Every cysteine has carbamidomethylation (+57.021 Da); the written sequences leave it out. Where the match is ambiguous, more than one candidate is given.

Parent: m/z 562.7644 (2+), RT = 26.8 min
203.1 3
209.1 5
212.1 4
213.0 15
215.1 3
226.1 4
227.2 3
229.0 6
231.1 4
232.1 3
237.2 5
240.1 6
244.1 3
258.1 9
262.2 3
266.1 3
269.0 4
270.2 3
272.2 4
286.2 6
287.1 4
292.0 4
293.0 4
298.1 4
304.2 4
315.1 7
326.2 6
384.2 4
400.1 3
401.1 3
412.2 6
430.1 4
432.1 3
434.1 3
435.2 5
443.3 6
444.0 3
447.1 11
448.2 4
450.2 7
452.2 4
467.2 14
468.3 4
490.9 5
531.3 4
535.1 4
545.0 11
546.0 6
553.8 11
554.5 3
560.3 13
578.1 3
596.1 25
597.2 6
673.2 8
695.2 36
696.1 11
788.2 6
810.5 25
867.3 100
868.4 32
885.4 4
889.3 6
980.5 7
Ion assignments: 240.1 -> b3-H2O, 258.1 -> b3, 286.2 -> y2-H2O, 304.2 -> y2, 315.1 -> b4, 412.2 -> b5-H2O, 430.1 -> b5, 450.2 -> y3-NH3, 467.2 -> y3, 468.3 -> y3 iso1, 553.8 -> precursor-H2O²⁺, 596.1 -> y4, 597.2 -> y4 iso1, 695.2 -> y5, 696.1 -> y5 iso1, 810.5 -> y6, 867.3 -> y7, 868.4 -> y7 iso1, 980.5 -> y8
Assignment: SGIGDVEYER
Confidence in the match: very high, 99%
Competing matches: none in contention
Modifications: none; Formula: C47H73N13O19; Precursor mass error: -0.3 ppm; Intensity explained: 59%; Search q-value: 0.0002; From protein: Corrinoid adenosyltransferase (yvqK, O34899); Residues: 171-180; Species: Bacillus subtilis; Order taken from the database: S1-G2, E9-R10

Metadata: The sample under study is from Bacillus subtilis subsp. subtilis NCIB 3610 = ATCC 6051 = DSM 10. The sample: strain: NCIB 3610; material: pellicle biofilm cells; time: 28 h. Proteolysis: trypsin. Fragmentation = HCD. Fragment tolerance: 0.5 m/z.